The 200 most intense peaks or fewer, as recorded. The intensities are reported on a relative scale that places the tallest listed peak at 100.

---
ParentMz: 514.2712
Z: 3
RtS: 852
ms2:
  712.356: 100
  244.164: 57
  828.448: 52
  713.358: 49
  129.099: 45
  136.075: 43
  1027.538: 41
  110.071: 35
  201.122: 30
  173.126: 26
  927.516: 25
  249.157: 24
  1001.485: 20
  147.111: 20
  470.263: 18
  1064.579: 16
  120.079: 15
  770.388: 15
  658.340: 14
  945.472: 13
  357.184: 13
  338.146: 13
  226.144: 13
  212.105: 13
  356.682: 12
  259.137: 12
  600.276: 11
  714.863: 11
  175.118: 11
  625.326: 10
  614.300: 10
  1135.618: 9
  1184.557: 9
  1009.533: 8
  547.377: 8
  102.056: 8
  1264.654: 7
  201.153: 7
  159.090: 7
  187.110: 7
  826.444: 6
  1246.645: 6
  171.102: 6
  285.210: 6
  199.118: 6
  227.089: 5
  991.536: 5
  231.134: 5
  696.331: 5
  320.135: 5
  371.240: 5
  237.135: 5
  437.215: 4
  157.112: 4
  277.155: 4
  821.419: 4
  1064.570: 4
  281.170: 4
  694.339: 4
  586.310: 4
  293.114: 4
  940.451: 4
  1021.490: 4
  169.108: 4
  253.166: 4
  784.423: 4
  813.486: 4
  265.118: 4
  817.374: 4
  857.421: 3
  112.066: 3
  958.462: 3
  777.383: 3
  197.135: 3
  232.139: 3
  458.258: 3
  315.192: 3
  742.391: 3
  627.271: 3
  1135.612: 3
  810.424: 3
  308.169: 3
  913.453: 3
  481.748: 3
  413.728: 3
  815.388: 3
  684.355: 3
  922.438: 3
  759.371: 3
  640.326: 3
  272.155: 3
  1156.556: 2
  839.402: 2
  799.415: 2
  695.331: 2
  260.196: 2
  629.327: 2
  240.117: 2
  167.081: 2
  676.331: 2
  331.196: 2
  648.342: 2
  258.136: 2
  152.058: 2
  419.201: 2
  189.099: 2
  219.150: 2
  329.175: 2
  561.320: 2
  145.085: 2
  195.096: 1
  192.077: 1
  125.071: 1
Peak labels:
147.111	y(1) +K
244.164	y(2) +P
187.110	y(3)^2 +E
470.263	y(4) +P
658.340	y(6) +ST
828.448	y(8) +GI
927.516	y(9) +V
1064.570	y(10) +H
1135.612	y(11) +A
1264.654	y(12) +E
277.155	b(2) +IY
614.300	b(5) +EAH
357.184	b(6)^2 +V
770.388	b(7) +G
640.326	y(6)-H2O
810.424	y(8)-H2O
1246.645	y(12)-H2O
249.157	a(2)
742.391	a(7)
320.135	internal-EAH-H2O
338.146	internal-EAH
437.215	internal-EAHV
102.056	Imm-E
110.071	Imm-H
136.075	Imm-Y
Candidate sequences: {"IYEAHVGISTPEPK": "confident, 99%"}
Modifications: none; Molecular formula: C70H109N17O22; Precursor mass error: -1.0 ppm; Share of listed intensity explained: 36%; Neutral mass: 1539.792 Da; Order taken from the database: I1-Y2, S9-T10

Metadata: Cleavage enzyme: trypsin.